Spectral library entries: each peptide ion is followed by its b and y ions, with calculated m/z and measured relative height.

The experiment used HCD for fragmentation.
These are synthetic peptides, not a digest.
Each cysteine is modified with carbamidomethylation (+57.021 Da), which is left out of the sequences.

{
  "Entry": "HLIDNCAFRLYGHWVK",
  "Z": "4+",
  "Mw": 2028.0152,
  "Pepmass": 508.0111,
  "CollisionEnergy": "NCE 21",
  "ions": [[147.113, 73, "y1"], [251.150, 199, "b2"], [285.163, 88, "y4++"], [297.156, 140, "b5++"], [364.234, 73, "b3"], [376.519, 23, "b9+++"], [377.171, 152, "b6++"], [412.690, 35, "b7++"], [432.261, 74, "y3"], [479.261, 284, "b4"], [479.580, 129, "y11+++"], [517.594, 159, "y12+++"], [529.798, 37, "y8++"], [533.261, 122, "b13+++"], [564.274, 32, "b9++"], [569.319, 30, "y4"], [593.304, 222, "b5"], [593.631, 275, "y14+++"], [595.288, 105, "b14+++"], [603.333, 814, "y9++"], [620.816, 123, "b10++"], [626.341, 97, "y5"], [628.310, 139, "b15+++"], [631.326, 135, "y15+++"], [638.851, 1000, "y10++"], [718.866, 235, "y11++"], [753.335, 73, "b6"], [775.888, 28, "y12++"], [833.401, 87, "y13++"]]
}

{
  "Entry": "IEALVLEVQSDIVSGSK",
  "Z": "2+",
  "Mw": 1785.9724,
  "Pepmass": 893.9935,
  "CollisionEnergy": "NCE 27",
  "ions": [[147.113, 245, "y1"], [243.134, 318, "b2"], [314.171, 595, "b3"], [378.198, 210, "y4"], [427.255, 422, "b4"], [526.324, 319, "b5"], [705.378, 92, "y7"], [792.410, 357, "y8"], [920.468, 414, "y9"], [1019.537, 429, "y10"], [1148.579, 706, "y11"], [1261.663, 1000, "y12"], [1360.732, 389, "y13"]]
}

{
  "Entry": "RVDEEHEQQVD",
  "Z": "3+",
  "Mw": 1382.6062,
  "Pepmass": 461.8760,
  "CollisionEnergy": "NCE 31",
  "ions": [[134.045, 250, "y1"], [233.113, 52, "y2"], [256.177, 26, "b2"], [371.204, 89, "b3"], [383.678, 224, "b6++"], [448.199, 354, "b7++"], [489.230, 7, "y4"], [500.246, 80, "b4"], [512.228, 1000, "b8++"], [576.257, 673, "b9++"], [625.792, 18, "b10++"], [629.289, 124, "b5"], [766.348, 149, "b6"], [895.390, 149, "b7"], [1023.449, 54, "b8"]]
}

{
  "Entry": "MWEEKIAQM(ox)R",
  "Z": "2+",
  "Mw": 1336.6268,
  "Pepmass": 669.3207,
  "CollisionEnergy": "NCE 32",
  "ions": [[175.119, 236, "y1"], [318.127, 1000, "b2"], [381.718, 65, "y6++"], [446.239, 115, "y7++"], [447.170, 374, "b3"], [450.213, 198, "y3"], [510.761, 214, "y8++"], [521.250, 635, "y4"], [576.212, 243, "b4"], [603.800, 418, "y9++"], [634.334, 723, "y5"], [704.307, 74, "b5"], [762.429, 349, "y6"], [891.472, 455, "y7"], [1020.514, 554, "y8"]]
}